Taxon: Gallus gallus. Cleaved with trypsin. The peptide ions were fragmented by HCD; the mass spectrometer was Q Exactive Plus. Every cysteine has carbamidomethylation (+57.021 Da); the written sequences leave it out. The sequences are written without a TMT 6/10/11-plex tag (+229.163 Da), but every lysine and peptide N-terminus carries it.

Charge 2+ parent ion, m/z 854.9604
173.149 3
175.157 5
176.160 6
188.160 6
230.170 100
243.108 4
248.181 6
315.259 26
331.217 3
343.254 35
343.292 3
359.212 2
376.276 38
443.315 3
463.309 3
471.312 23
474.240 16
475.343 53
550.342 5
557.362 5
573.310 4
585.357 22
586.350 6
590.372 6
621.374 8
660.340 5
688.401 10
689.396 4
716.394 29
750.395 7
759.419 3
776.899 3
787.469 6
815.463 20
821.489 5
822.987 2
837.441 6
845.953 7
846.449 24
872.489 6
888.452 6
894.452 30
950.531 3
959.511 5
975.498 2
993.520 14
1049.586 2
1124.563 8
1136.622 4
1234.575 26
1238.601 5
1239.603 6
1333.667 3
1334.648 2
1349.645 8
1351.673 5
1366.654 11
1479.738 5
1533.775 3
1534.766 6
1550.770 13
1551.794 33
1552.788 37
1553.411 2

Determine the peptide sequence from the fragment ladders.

The precursor's neutral mass is 1707.906 Da, given m/z 854.9604 and charge 2+.

The y ladder begins at 19.018 (water plus a proton) and is read from the C-terminus:
y1 376.276: +357.258 = K(+229.16)
y2 475.343: +99.067 = V
y3 590.372: +115.029 = D
y4 750.395: +160.023 = C(+57.02)
y5 837.441: +87.046 = S
y6 894.452: +57.011 = G
y7 993.520: +99.068 = V
y8 1124.563: +131.043 = M
y9 1238.601: +114.038 = N
y10 1366.654: +128.053 = Q
The last y ion falls 342.26 short of MH+, which corresponds to L/I with the terminal +229.16

Beginning at a proton (1.007), read the b ions from the N-terminus:
b1 343.254: +342.247 = L/I with the terminal +229.16
b2 471.312: +128.058 = Q
b3 585.357: +114.045 = N
b4 716.394: +131.037 = M
b5 815.463: +99.069 = V
b6 872.489: +57.026 = G
b7 959.511: +87.022 = S
b9 1234.575: +275.064 = possibly C(+57.02) + D (order not shown)
Final b -> MH+ less water: 456.33 = possibly K(+229.16) + V (order not shown)

Spectrum assigned to IQNMVGSCDVK (calc. 1707.905 Da). The ladders do not distinguish L from I.

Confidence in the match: near certain, 99%
What each peak is: y1+ = 376.276; y2+ = 475.343; y3+ = 590.372; y4+ = 750.395; y5+ = 837.441; y6+ = 894.452; y7+ = 993.520; y8+ = 1124.563; y9+ = 1238.601; y10+ = 1366.654; b1+ = 343.254; b2+ = 471.312; b3+ = 585.357; b4+ = 716.394; b5+ = 815.463; b6+ = 872.489; b7+ = 959.511; b9+ = 1234.575; y7-H2O+ = 975.498; y10-NH3+ = 1349.645; a1+ = 315.259; a2+ = 443.315; a3+ = 557.362; a4+ = 688.401; a5+ = 787.469; prec-H2O++ = 845.953; prec-NH3++ = 846.449; QN internal = 243.108; tag ion = 230.170; y9+ 13C = 1239.603